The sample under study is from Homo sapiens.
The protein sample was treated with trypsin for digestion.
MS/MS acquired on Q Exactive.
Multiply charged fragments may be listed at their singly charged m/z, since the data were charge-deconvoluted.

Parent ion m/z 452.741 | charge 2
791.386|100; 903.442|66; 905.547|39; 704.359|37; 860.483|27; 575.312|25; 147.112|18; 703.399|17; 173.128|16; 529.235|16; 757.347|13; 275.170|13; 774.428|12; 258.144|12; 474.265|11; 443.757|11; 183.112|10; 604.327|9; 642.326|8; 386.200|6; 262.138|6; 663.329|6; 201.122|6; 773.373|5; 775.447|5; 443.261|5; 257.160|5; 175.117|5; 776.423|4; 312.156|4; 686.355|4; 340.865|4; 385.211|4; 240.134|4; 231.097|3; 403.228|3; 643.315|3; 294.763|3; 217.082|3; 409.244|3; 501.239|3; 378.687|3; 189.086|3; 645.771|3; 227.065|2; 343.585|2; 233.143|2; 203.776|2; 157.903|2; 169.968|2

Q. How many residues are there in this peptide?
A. The peptide is 8 residues long.

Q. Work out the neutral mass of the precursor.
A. Taking the proton mass 1.00728 off the m/z and then multiplying by 2 gives 903.467 Da.

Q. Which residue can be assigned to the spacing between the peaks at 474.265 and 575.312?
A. Peak-to-peak difference 101.047; matches threonine (T), residue mass 101.048.

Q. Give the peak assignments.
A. 147.112 -> y1; 275.170 -> y2; 403.228 -> y3; 474.265 -> y4; 575.312 -> y5; 704.359 -> y6; 791.386 -> y7; 201.122 -> b2; 257.160 -> y2-H2O; 258.144 -> y2-NH3; 386.200 -> y3-NH3; 773.373 -> y7-H2O; 183.112 -> b2-H2O; 312.156 -> b3-H2O; 173.128 -> a2; 189.086 -> internal-SE-CO; 217.082 -> internal-SE; 231.097 -> internal-ET

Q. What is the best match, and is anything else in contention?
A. ISETAQQK
Posterior probability: 99%

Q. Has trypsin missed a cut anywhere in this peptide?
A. Missed sites: 0.

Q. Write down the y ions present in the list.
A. y1, y2, y3, y4, y5, y6 and y7.